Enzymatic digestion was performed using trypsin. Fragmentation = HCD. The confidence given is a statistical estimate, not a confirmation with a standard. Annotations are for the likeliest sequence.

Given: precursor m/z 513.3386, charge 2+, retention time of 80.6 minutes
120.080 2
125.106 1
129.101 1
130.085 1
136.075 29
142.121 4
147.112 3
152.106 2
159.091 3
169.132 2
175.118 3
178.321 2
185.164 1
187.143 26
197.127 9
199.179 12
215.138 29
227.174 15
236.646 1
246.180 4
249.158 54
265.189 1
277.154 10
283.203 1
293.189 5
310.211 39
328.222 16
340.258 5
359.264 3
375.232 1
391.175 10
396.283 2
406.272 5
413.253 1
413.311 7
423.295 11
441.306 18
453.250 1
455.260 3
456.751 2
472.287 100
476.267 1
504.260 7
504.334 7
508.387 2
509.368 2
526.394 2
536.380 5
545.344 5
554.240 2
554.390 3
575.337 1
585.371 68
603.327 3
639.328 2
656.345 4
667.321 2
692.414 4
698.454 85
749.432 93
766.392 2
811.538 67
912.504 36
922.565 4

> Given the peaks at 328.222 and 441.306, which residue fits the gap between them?
The gap comes to 113.084. The residue that fits is leucine or isoleucine (L/I), residue mass 113.084.

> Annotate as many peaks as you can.
472.287 y4+
698.454 y6+
585.371 y5+
811.538 y7+
310.211 b3-H2O+
215.138 b2+
187.143 a2+
441.306 b4+
328.222 b3+
227.174 internal-IL
199.179 internal-IL-CO
423.295 b4-H2O+
197.127 b2-H2O+
413.311 a4+
504.334 prec-H2O++
536.380 b5-H2O+
406.272 y7++
340.258 internal-ILL
293.189 y5++
455.260 y4-NH3+
554.390 b5+
175.118 y1+
526.394 a5+
236.646 y4++
375.232 y3+

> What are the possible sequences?
LTILLPSLR (prob. 99%)
Looks chimeric with: LYGFWIVK, charge 2, m/z 513.29; its peaks: y1+ 147.112, y2+ 246.180, b2+ 277.154, y3+ 359.264, y4+ 545.344, b5+ 667.321, y5+ 692.414, y6+ 749.432